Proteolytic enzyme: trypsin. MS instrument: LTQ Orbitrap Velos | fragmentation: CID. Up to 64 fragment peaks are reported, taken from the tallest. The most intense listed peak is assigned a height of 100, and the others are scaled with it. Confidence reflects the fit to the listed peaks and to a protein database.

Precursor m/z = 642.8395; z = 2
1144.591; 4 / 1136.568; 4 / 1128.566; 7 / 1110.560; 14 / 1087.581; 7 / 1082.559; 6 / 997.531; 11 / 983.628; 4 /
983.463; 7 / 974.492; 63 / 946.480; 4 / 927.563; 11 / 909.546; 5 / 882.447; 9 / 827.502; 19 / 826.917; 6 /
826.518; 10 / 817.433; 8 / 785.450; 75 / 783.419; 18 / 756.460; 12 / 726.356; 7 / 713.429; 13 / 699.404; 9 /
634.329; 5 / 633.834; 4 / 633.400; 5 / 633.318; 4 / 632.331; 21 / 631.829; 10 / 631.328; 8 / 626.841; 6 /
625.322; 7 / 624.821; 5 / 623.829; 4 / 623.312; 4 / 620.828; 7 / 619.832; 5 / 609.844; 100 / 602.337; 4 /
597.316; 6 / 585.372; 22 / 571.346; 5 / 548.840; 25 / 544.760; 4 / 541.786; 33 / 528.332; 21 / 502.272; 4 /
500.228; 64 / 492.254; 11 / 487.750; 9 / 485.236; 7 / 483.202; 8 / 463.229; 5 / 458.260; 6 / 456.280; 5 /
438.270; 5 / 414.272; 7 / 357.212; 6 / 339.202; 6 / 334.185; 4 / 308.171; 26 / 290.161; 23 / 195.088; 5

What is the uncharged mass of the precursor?
1283.664 Da, found by subtracting 1.00728 from the m/z and multiplying the difference by 2.

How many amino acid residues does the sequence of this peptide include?
Number of residues: 11.

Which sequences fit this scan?
RMPDAVLPTQ(+0.98)R
Confidence in the match: 98%

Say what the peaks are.
785.45 (y7) | 500.23 (b4) | 783.42 (b7) | 1110.56 (b10) | 997.53 (y9) | 483.20 (b4-NH3) | 485.24 (y4-NH3) | 1128.57 (y10) | 1082.56 (a10) | 634.33 (precursor-NH3 2+) | 633.83 (precursor-H2O 2+)